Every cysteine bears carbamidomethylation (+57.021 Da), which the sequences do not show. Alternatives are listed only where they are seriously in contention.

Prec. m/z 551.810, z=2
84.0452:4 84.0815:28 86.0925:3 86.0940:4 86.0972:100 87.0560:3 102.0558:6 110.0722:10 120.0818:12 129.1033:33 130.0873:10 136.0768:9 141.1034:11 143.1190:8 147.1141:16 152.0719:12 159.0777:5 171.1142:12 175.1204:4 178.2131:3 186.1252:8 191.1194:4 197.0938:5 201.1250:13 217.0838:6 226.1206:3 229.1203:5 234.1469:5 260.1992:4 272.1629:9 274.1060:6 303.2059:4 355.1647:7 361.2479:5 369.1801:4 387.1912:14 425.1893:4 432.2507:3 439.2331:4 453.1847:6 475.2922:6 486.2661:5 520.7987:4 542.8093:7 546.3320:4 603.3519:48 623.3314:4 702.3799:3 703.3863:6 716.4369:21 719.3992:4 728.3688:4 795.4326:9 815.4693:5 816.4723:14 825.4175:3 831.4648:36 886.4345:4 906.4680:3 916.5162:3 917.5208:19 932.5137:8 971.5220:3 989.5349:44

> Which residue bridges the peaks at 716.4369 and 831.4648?
They sit 115.0279 apart, and that matches asparagine (N) with deamidation (residue mass 115.0269).

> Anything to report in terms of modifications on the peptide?
Yes, it has deamidation on N4.

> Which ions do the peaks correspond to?
- 86.0972: imm. L/I
- 87.0560: imm. N
- 120.0818: imm. F
- 143.1190: a2
- 159.0777: int(GT)
- 171.1142: b2
- 201.1250: int(N[+0.9840]I-CO)
- 217.0838: int(TN[+0.9840])
- 229.1203: int(N[+0.9840]I)
- 272.1629: b3
- 274.1060: int(GTN[+0.9840])
- 369.1801: b4-H2O
- 387.1912: b4
- 542.8093: precursor-H2O^2
- 603.3519: y5
- 716.4369: y6
- 831.4648: y7
- 932.5137: y8
- 971.5220: y9-H2O
- 989.5349: y9

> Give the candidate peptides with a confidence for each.
IGTN[+0.9840]ILIFPN
ID confidence: fairly confident